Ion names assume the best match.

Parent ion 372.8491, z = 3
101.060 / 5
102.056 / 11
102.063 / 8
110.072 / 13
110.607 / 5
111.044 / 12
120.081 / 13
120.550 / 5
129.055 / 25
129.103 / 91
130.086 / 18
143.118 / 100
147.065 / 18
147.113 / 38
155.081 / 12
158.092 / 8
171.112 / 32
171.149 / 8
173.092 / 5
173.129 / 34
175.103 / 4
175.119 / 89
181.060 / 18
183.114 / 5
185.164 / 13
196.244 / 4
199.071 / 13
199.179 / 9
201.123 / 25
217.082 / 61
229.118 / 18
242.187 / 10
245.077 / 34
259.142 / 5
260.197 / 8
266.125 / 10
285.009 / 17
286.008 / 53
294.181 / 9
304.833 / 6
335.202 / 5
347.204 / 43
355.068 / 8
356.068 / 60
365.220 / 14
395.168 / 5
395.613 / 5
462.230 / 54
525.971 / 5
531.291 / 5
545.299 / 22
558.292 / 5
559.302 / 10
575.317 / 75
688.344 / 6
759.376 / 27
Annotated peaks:
129.103 y1-H2O
147.113 y1
759.376 y7
201.123 a2
229.118 b2
130.086 y1-NH3
365.220 y3
110.072 imm(H)
120.081 imm(F)
102.056 imm(E)
559.302 y5
294.181 y2
688.344 y6
183.114 y3 2+
Likeliest peptide: IDEAEGHAFK (99%)
Theoretical neutral mass: 1115.5247 Da
Precursor error: +0.7 ppm
Matched intensity: 24%
Bond coverage: 7 of 9
Protein match: tRNA uridine(34) hydroxylase (trhO, O31457)
Organism: Bacillus subtilis
Measured neutral mass: 1115.525 Da
Order not shown by the fragments: I1-D2, G6-H7

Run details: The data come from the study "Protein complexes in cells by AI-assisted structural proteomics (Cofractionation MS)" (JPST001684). The sample is from Bacillus subtilis subsp. subtilis str. 168. Recorded for this sample: strain: 168. The protein sample was treated with trypsin for digestion. The peptides were measured on Q Exactive.